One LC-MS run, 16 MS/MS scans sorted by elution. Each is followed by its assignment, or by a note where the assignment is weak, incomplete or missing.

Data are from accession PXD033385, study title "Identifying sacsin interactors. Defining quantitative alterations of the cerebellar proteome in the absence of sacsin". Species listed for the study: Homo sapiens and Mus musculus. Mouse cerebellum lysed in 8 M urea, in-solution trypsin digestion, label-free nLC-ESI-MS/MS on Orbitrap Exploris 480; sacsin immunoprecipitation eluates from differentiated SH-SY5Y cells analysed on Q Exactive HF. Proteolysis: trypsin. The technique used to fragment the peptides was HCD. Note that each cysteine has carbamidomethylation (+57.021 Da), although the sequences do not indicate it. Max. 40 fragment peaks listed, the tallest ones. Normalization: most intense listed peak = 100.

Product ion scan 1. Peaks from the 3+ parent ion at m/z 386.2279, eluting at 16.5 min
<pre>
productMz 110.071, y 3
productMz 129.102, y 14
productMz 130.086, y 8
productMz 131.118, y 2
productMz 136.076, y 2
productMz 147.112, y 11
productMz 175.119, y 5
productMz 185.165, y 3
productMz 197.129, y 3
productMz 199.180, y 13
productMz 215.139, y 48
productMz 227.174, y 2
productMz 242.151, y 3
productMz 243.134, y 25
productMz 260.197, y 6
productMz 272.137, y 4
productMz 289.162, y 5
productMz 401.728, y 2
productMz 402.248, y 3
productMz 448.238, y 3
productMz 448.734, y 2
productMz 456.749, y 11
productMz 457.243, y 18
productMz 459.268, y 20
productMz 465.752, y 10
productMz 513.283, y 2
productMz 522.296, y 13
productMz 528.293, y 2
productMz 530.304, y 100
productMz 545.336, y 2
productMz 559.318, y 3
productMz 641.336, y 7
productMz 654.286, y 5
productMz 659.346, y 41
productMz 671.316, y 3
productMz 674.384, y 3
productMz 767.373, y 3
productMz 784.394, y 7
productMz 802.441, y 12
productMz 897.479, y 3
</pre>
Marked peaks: 147.112 -> y1+ | 260.197 -> y2+ | 545.336 -> y4+ | 674.384 -> y5+ | 802.441 -> y6+ | 401.728 -> y6++ | 465.752 -> y7++ | 522.296 -> y8++ | 227.174 -> b2+ | 897.479 -> b7+ | 129.102 -> y1-H2O+ | 130.086 -> y1-NH3+ | 456.749 -> y7-H2O++ | 457.243 -> y7-NH3++ | 513.283 -> y8-H2O++ | 199.180 -> a2+
Top candidate: LLQQEREIK - 0.99
PTMs: none
Backbone bonds with an ion: 7 of 8
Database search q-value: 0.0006

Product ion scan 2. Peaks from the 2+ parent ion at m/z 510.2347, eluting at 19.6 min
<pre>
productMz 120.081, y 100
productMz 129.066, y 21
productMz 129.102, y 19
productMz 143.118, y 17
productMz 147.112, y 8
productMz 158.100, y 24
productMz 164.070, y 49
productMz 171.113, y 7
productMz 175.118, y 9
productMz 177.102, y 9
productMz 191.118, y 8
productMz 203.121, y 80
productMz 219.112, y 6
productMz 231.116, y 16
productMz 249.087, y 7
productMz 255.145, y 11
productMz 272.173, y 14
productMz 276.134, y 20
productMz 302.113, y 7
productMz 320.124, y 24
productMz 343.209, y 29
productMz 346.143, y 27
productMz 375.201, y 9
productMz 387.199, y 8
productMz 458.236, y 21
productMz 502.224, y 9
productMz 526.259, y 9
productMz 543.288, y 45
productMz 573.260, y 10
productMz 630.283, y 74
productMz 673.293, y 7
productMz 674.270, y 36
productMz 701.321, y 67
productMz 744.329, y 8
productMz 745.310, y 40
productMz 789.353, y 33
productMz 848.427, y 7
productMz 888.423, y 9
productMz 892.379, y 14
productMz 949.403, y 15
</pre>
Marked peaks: 147.112 -> y1+ | 375.201 -> y3+ | 543.288 -> y5+ | 789.353 -> y7+ | 888.423 -> y8+ | 231.116 -> b2+ | 346.143 -> b3+ | 129.102 -> y1-H2O+ | 526.259 -> y5-NH3+ | 203.121 -> a2+
Top candidate: MVDMPANNK - 0.99
PTMs: none
Backbone bonds with an ion: 6 of 8
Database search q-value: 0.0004

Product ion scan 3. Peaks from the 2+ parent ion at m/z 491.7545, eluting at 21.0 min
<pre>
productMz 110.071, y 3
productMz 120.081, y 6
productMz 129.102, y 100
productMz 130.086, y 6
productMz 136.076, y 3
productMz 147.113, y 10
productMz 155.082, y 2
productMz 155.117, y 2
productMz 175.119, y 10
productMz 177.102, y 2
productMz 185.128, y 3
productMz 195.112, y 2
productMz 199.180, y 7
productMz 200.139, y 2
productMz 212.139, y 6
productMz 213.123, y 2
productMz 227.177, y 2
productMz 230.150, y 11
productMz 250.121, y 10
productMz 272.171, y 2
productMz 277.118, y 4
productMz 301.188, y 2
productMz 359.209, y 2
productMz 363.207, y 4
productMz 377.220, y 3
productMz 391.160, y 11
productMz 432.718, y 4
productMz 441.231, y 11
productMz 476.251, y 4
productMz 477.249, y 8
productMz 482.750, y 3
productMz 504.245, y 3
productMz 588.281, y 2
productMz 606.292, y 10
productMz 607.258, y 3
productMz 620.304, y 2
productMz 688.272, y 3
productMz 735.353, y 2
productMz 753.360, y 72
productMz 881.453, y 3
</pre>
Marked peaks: 147.113 -> y1+ | 606.292 -> y5+ | 753.360 -> y6+ | 881.453 -> y7+ | 441.231 -> y7++ | 230.150 -> b2+ | 377.220 -> b3+ | 129.102 -> y1-H2O+ | 130.086 -> y1-NH3+ | 588.281 -> y5-H2O+ | 735.353 -> y6-H2O+ | 432.718 -> y7-NH3++ | 212.139 -> b2-H2O+ | 213.123 -> b2-NH3+ | 359.209 -> b3-H2O+ | 482.750 -> parent-H2O++ | 120.081 -> imm. F
Top candidate: TKFVDNMK - 0.50; or KTFVDNMK - 0.25; or another sequence or form - 0.25
Two adjacent residues could be the other way round.

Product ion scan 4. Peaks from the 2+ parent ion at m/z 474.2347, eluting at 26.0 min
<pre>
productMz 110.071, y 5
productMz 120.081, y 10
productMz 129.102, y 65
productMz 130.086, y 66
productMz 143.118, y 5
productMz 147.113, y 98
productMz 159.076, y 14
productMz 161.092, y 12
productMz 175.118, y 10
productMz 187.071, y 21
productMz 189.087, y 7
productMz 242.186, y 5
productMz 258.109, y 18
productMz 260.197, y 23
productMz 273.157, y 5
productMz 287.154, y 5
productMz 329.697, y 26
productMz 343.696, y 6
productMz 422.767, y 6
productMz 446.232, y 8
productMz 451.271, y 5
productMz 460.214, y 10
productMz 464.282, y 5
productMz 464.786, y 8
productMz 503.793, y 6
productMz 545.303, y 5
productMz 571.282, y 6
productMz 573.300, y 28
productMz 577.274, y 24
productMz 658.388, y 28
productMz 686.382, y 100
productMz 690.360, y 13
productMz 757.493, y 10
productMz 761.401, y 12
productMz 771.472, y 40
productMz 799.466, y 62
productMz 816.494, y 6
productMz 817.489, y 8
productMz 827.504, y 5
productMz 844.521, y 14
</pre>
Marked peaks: 175.118 -> y1+ | 446.232 -> y4+ | 577.274 -> y5+ | 690.360 -> y6+ | 761.401 -> y7+ | 187.071 -> b2+ | 258.109 -> b3+ | 159.076 -> a2+
Top candidate: DAALMEAAR - 0.90
PTMs: none
Backbone bonds with an ion: 5 of 8
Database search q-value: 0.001

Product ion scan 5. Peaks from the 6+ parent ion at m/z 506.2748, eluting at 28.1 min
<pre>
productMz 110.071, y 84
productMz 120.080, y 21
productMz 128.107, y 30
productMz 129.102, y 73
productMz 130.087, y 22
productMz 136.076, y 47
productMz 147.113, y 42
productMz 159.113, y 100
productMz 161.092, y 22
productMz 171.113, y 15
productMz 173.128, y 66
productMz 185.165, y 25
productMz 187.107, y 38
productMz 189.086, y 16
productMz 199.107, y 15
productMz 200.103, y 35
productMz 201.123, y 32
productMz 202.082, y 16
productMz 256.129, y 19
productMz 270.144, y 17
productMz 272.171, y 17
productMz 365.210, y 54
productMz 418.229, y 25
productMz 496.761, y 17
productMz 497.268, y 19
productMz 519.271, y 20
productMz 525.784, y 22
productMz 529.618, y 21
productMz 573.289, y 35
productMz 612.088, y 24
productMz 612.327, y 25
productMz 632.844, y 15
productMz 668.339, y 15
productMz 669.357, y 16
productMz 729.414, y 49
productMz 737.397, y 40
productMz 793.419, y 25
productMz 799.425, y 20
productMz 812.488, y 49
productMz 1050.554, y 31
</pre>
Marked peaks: 147.113 -> y1+ | 161.092 -> y3++ | 418.229 -> y4+ | 519.271 -> y5+ | 729.414 -> y7+ | 365.210 -> y7++ | 1050.554 -> y10+ | 525.784 -> y10++ | 632.844 -> y12++ | 793.419 -> y15++ | 669.357 -> y19+++ | 201.123 -> b2+ | 129.102 -> y1-H2O+ | 130.087 -> y1-NH3+ | 270.144 -> b3-H2O+ | 173.128 -> a2+ | 159.113 -> internal SV-CO | 171.113 -> internal PT-CO | 187.107 -> internal SV | 189.086 -> internal TS | 199.107 -> internal PT | 202.082 -> internal SN | 110.071 -> imm. H
Top candidate: VTSVSNPTIKPHSVPSHTLPSHPLTPSSK - 0.90
PTMs: none
Backbone bonds with an ion: 10 of 28
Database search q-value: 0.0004

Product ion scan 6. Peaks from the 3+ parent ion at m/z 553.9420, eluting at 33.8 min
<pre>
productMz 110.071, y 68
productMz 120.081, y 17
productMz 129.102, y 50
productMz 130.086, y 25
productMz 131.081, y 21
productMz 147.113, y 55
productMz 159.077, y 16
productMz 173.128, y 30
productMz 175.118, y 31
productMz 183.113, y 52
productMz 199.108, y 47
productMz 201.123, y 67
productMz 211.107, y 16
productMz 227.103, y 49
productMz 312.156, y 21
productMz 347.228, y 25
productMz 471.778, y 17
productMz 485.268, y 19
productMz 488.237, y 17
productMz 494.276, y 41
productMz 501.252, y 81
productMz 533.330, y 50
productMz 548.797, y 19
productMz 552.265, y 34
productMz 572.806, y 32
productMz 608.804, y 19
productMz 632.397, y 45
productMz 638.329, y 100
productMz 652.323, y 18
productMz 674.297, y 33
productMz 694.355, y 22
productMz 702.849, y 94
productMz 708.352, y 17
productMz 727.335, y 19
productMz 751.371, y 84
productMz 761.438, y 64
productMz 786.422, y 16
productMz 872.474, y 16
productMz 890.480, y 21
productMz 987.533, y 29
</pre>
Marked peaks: 175.118 -> y1+ | 471.778 -> y7++ | 572.806 -> y9++ | 638.329 -> y10++ | 702.849 -> y11++ | 751.371 -> y12++ | 501.252 -> y12+++ | 159.077 -> b2+ | 131.081 -> a2+
Top candidate: ASPEMSDRIQQLER - 0.90
PTMs: none
Backbone bonds with an ion: 6 of 13
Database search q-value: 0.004

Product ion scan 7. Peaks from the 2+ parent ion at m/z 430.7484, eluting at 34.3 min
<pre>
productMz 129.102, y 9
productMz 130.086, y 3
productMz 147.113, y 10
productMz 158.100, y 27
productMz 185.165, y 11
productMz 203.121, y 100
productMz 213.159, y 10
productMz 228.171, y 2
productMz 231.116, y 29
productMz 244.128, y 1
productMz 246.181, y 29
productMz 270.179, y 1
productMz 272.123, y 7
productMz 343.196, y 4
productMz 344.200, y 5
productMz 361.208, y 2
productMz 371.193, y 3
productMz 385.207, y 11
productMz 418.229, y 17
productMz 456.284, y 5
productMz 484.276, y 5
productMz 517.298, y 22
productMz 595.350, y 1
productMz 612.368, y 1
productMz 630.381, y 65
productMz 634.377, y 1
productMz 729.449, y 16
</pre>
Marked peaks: 147.113 -> y1+ | 246.181 -> y2+ | 361.208 -> y3+ | 418.229 -> y4+ | 517.298 -> y5+ | 630.381 -> y6+ | 729.449 -> y7+ | 231.116 -> b2+ | 344.200 -> b3+ | 129.102 -> y1-H2O+ | 130.086 -> y1-NH3+ | 228.171 -> y2-H2O+ | 343.196 -> y3-H2O+ | 612.368 -> y6-H2O+ | 203.121 -> a2+ | 185.165 -> internal VL-CO | 213.159 -> internal VL | 270.179 -> internal LVG | 272.123 -> internal VGD | 371.193 -> internal VGDV | 385.207 -> internal LVGD
Top candidate: MVLVGDVK - 0.99
PTMs: none
Backbone bonds with an ion: 7 of 7
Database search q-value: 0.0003

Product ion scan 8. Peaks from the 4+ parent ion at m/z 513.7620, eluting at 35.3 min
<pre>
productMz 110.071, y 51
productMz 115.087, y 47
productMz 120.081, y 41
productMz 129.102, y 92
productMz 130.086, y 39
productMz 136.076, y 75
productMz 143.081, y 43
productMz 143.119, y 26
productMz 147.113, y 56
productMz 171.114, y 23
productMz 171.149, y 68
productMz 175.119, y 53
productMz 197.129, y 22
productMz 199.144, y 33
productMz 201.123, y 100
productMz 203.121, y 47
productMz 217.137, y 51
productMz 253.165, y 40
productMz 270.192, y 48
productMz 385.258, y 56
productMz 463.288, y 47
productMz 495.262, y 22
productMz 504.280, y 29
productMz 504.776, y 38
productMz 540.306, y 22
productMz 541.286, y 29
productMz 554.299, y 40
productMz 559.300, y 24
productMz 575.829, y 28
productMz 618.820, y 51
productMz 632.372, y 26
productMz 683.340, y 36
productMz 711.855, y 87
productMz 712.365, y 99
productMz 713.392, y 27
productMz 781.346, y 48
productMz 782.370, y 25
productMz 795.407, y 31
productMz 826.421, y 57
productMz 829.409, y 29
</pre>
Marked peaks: 175.119 -> y1+ | 554.299 -> y9++ | 618.820 -> y10++ | 683.340 -> y11++ | 711.855 -> y12++ | 559.300 -> b5+ | 270.192 -> y2-H2O+ | 782.370 -> y14-NH3++ | 541.286 -> b5-H2O+ | 120.081 -> imm. F | 136.076 -> imm. Y
Top candidate: FRPASAGEEVRESAYNLR - 0.90
PTMs: none
Backbone bonds with an ion: 6 of 17
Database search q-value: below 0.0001

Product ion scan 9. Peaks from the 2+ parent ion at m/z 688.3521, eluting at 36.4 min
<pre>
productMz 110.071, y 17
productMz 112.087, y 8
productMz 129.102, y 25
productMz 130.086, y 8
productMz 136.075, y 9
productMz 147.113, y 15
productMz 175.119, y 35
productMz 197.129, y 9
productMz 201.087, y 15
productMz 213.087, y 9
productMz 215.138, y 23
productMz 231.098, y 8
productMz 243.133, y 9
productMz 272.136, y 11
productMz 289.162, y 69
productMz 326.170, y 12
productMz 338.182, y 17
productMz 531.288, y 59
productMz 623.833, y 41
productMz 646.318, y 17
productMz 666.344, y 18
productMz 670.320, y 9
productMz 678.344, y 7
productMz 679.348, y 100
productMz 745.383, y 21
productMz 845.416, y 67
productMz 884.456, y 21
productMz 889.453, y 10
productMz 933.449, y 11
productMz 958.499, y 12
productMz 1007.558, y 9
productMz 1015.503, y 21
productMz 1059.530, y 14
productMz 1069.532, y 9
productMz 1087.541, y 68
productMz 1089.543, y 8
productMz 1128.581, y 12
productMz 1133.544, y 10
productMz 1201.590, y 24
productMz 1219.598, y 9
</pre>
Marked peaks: 175.119 -> y1+ | 289.162 -> y2+ | 531.288 -> y4+ | 646.318 -> y5+ | 745.383 -> y6+ | 623.833 -> y10++ | 231.098 -> b2+ | 845.416 -> b7+ | 958.499 -> b8+ | 1087.541 -> b9+ | 1201.590 -> b10+ | 272.136 -> y2-NH3+ | 884.456 -> y7-NH3+ | 1015.503 -> y8-NH3+ | 1128.581 -> y9-NH3+ | 213.087 -> b2-H2O+ | 326.170 -> b3-H2O+ | 1069.532 -> b9-H2O+ | 679.348 -> parent-H2O++ | 197.129 -> internal TL-H2O | 215.138 -> internal TL | 243.133 -> internal LE | 112.087 -> imm. R-NH3
Top candidate: ETLMRVDLENR - 0.99
PTMs: none
Backbone bonds with an ion: 8 of 10
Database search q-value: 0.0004

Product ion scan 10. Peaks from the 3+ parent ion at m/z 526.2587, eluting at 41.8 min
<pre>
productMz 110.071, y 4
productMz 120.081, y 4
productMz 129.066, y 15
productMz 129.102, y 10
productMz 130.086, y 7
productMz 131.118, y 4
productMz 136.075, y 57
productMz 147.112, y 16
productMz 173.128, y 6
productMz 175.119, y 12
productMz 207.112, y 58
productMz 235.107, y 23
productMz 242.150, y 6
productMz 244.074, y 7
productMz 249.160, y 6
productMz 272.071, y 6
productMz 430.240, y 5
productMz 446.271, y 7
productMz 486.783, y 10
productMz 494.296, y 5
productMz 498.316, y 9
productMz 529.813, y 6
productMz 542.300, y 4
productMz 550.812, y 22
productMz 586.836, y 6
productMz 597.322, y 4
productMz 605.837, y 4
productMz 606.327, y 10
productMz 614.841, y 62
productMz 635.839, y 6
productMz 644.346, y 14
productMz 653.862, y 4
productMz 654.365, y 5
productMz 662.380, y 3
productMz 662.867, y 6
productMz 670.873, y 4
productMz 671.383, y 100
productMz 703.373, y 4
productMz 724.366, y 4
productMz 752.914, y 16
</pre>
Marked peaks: 147.112 -> y1+ | 494.296 -> y8++ | 529.813 -> y9++ | 586.836 -> y10++ | 644.346 -> y11++ | 724.366 -> y12++ | 129.102 -> y1-H2O+ | 130.086 -> y1-NH3+ | 635.839 -> y11-NH3++ | 272.071 -> b2-H2O+
Top candidate: ECDNALRELETVK - 0.90
PTMs: only the fixed ones
Backbone bonds with an ion: 6 of 12
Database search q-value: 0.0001

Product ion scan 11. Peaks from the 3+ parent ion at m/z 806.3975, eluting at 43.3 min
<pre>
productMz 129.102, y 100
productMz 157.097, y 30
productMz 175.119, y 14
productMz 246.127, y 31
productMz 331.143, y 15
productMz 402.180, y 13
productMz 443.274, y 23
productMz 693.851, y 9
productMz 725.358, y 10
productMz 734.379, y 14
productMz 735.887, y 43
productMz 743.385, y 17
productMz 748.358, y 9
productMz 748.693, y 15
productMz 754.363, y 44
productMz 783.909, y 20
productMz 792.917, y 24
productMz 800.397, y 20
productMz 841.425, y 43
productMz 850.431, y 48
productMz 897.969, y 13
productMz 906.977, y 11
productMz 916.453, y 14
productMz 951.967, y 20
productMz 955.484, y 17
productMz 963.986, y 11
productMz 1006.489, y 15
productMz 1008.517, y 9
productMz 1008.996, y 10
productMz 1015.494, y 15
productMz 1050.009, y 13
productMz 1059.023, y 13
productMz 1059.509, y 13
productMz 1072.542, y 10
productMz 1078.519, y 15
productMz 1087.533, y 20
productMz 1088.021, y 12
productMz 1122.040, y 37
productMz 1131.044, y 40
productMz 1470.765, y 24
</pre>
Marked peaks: 1470.765 -> y15+ | 735.887 -> y15++ | 916.453 -> y18++ | 951.967 -> y19++ | 1008.517 -> y20++ | 1072.542 -> y22++ | 331.143 -> b3+ | 402.180 -> b4+ | 129.102 -> y1-H2O+ | 246.127 -> a2+
Top candidate: CIGAIAMTEPGAGSDLQGVRTNAK - 0.90
PTMs: only the fixed ones
Backbone bonds with an ion: 6 of 23
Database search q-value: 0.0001

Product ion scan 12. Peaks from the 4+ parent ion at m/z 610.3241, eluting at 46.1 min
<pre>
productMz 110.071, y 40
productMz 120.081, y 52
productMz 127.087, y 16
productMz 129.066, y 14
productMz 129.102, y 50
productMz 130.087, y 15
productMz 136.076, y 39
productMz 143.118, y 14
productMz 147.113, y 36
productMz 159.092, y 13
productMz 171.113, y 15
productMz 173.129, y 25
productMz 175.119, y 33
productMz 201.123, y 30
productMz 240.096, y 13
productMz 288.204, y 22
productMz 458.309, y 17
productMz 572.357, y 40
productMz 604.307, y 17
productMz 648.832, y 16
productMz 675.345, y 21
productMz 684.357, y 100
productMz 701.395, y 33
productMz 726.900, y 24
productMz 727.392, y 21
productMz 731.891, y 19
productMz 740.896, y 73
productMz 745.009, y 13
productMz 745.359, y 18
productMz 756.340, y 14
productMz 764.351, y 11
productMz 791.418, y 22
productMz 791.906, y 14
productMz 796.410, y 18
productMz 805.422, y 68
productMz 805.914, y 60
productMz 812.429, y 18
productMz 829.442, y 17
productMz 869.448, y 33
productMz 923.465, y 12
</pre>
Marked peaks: 175.119 -> y1+ | 288.204 -> y2+ | 458.309 -> y4+ | 572.357 -> y5+ | 701.395 -> y6+ | 648.832 -> b11++ | 684.357 -> b12++ | 740.896 -> b13++ | 805.422 -> b14++ | 869.448 -> b15++ | 812.429 -> y7-NH3+ | 240.096 -> b2-H2O+ | 604.307 -> b10-H2O++ | 675.345 -> b12-H2O++ | 731.891 -> b13-H2O++ | 796.410 -> b14-H2O++ | 143.118 -> internal GL-CO | 171.113 -> internal GL
Top candidate: EQIRDLAERNAALEQENGLLR - 0.90
PTMs: none
Backbone bonds with an ion: 9 of 20
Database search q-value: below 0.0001

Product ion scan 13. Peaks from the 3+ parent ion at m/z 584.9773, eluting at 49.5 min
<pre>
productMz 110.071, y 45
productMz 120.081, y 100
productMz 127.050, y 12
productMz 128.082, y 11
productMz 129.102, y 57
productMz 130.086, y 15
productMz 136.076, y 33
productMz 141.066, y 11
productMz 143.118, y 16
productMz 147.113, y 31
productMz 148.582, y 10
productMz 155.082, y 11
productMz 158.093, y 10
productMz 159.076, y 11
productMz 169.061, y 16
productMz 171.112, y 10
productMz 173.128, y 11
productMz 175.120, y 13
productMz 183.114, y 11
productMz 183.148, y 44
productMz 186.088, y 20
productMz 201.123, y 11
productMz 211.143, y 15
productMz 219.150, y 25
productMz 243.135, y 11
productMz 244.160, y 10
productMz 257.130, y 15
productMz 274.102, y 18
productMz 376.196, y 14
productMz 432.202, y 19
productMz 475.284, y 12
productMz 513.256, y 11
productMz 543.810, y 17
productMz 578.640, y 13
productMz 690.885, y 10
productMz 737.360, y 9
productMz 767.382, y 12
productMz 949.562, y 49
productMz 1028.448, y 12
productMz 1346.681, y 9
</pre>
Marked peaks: 175.120 -> y1+ | 376.196 -> y4+ | 513.256 -> y5+ | 257.130 -> y5++ | 949.562 -> y9+ | 475.284 -> y9++ | 543.810 -> y10++ | 690.885 -> y12++ | 274.102 -> b3+ | 158.093 -> y1-NH3+ | 432.202 -> internal FFH | 110.071 -> imm. H | 120.081 -> imm. F
Top candidate: GDTVFFHPLLIHGSGR - 0.90
PTMs: none
Backbone bonds with an ion: 7 of 15
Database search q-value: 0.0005

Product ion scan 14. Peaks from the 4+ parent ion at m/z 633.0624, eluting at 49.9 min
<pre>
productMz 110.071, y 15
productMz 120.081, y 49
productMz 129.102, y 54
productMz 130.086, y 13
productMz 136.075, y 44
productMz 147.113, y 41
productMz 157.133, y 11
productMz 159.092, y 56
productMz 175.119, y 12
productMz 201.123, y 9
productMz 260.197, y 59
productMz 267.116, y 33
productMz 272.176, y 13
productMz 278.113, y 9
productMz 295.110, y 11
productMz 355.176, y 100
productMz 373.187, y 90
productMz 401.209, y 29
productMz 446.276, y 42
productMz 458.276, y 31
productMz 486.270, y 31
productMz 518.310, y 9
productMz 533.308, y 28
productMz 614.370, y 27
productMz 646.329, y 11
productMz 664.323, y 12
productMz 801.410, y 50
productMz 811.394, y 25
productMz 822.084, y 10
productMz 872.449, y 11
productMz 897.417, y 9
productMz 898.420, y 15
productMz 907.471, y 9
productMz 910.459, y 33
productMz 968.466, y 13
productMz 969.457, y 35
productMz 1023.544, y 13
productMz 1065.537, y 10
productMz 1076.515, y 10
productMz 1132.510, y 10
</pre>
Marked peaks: 175.119 -> y1+ | 518.310 -> y4+ | 907.471 -> y8+ | 1065.537 -> y10+ | 1076.515 -> b10+ | 129.102 -> a2+ | 120.081 -> imm. F | 136.075 -> imm. Y
Top candidate: GVAERTPSFMYPQGTSSSQMVLR - 0.55; or another sequence or form - 0.45

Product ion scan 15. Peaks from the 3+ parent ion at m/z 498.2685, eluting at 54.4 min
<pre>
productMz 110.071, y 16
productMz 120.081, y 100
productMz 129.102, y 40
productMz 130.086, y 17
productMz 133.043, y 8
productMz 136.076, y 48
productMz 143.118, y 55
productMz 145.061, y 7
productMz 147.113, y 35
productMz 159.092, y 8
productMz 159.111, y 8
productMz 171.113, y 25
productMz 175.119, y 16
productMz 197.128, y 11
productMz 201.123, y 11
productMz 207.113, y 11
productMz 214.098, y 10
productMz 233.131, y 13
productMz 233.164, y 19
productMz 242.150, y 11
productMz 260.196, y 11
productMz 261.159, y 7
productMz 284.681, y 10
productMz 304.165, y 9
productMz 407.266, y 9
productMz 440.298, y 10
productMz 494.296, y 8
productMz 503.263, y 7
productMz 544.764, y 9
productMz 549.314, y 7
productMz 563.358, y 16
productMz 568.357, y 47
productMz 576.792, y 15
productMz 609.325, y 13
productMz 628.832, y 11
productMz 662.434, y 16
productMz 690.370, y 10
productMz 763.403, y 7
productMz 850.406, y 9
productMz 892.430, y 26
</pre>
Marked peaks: 147.113 -> y1+ | 690.370 -> y5+ | 892.430 -> y7+ | 503.263 -> y8++ | 576.792 -> y9++ | 171.113 -> b2+ | 242.150 -> b3+ | 129.102 -> y1-H2O+ | 130.086 -> y1-NH3+ | 143.118 -> a2+ | 201.123 -> internal IS | 233.164 -> internal FI-CO | 261.159 -> internal FI | 120.081 -> imm. F | 133.043 -> imm. C(cam)
Top candidate: GLAVFISDIRNCK - 0.99
PTMs: only the fixed ones
Backbone bonds with an ion: 7 of 12
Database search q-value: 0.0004
Looks chimeric with: VRLAQPYVGVFLK (3+, m/z 497.30): 260.196 -> y2+ | 407.266 -> y3+ | 440.298 -> b4+ | 563.358 -> y5+ | 568.357 -> b5+

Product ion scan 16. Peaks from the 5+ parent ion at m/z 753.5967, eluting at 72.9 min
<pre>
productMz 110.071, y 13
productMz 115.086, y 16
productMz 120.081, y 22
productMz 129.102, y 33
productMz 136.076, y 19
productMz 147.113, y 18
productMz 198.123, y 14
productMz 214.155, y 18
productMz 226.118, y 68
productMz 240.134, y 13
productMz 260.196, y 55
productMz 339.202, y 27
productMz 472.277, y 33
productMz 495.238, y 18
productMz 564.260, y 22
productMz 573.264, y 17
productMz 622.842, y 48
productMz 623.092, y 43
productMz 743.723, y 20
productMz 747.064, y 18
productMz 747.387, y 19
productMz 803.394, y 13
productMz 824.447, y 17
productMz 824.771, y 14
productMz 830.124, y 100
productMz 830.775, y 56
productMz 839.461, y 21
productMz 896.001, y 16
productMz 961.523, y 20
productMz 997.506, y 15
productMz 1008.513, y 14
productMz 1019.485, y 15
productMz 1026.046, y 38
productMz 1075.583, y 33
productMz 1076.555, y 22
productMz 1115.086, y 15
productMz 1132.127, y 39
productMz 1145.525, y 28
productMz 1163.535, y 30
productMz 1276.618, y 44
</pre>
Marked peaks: 147.113 -> y1+ | 260.196 -> y2+ | 472.277 -> y4+ | 839.461 -> y15++ | 896.001 -> y16++ | 961.523 -> y17++ | 1026.046 -> y18++ | 1075.583 -> y19++ | 1132.127 -> y20++ | 830.124 -> y22+++ | 495.238 -> b9++ | 1163.535 -> b11+ | 1276.618 -> b12+ | 129.102 -> y1-H2O+ | 240.134 -> b3-H2O+ | 1145.525 -> b11-H2O+ | 573.264 -> b11-H2O++ | 198.123 -> internal PQ-CO | 226.118 -> internal PQ | 339.202 -> internal LPQ | 110.071 -> imm. H
Top candidate: GSIM[+15.9949]LDREASSLPQLVEMIADHQIETGLLKPDLK - 0.90
PTMs: oxidation on M4
Backbone bonds with an ion: 12 of 33
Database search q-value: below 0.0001